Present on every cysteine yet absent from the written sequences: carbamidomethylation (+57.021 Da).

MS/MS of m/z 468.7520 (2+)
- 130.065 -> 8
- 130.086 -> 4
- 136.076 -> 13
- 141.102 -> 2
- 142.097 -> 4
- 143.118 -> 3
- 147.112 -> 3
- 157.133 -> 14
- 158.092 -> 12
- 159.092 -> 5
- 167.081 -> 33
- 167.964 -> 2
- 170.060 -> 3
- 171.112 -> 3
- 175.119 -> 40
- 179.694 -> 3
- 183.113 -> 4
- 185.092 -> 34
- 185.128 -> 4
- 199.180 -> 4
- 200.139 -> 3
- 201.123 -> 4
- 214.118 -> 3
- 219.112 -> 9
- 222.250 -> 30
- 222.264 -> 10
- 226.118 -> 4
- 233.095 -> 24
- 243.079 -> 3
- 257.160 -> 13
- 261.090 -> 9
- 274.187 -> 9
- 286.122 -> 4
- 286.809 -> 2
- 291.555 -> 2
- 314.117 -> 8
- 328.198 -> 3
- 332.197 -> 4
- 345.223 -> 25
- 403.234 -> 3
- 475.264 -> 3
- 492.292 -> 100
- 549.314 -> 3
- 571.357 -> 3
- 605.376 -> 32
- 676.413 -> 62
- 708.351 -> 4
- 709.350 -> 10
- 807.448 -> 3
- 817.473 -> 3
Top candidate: EMAIFAVR
Confidence: confident
Modified residues: none; Elemental formula: C42H69N11O11S; Cleavages seen: 7 of 7; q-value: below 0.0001; From protein: Adenylosuccinate lyase (KK1_029605, A0A151S1K5); Residues: 191-198; Species: Cajanus cajan; Measured neutral mass: 935.489 Da
What each peak is:
- 130.065 -> 8 ?
- 130.086 -> 4 ?
- 136.076 -> 13 ?
- 141.102 -> 2 ?
- 142.097 -> 4 ?
- 143.118 -> 3 int AV-CO
- 147.112 -> 3 ?
- 157.133 -> 14 int AI-CO
- 158.092 -> 12 y1-NH3
- 159.092 -> 5 ?
- 167.081 -> 33 ?
- 167.964 -> 2 ?
- 170.060 -> 3 ?
- 171.112 -> 3 int AV
- 175.119 -> 40 y1
- 179.694 -> 3 ?
- 183.113 -> 4 ?
- 185.092 -> 34 ?
- 185.128 -> 4 int AI
- 199.180 -> 4 ?
- 200.139 -> 3 ?
- 201.123 -> 4 ?
- 214.118 -> 3 ?
- 219.112 -> 9 int FA
- 222.250 -> 30 ?
- 222.264 -> 10 ?
- 226.118 -> 4 ?
- 233.095 -> 24 a2
- 243.079 -> 3 b2-H2O
- 257.160 -> 13 y2-NH3
- 261.090 -> 9 b2
- 274.187 -> 9 y2
- 286.122 -> 4 ?
- 286.809 -> 2 ?
- 291.555 -> 2 ?
- 314.117 -> 8 b3-H2O
- 328.198 -> 3 y3-NH3
- 332.197 -> 4 int AIF
- 345.223 -> 25 y3
- 403.234 -> 3 int AIFA
- 475.264 -> 3 y4-NH3
- 492.292 -> 100 y4
- 549.314 -> 3 ?
- 571.357 -> 3 ?
- 605.376 -> 32 y5
- 676.413 -> 62 y6
- 708.351 -> 4 ?
- 709.350 -> 10 ?
- 807.448 -> 3 y7
- 817.473 -> 3 ?

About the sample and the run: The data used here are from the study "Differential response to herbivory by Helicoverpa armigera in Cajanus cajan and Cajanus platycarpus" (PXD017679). Species: Cajanus cajan. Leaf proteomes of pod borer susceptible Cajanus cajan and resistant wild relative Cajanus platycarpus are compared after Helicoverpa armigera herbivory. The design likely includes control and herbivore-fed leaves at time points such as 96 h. Recorded for this sample: material: leaf. The protease used was trypsin. The instrument in this experiment was Q Exactive HF.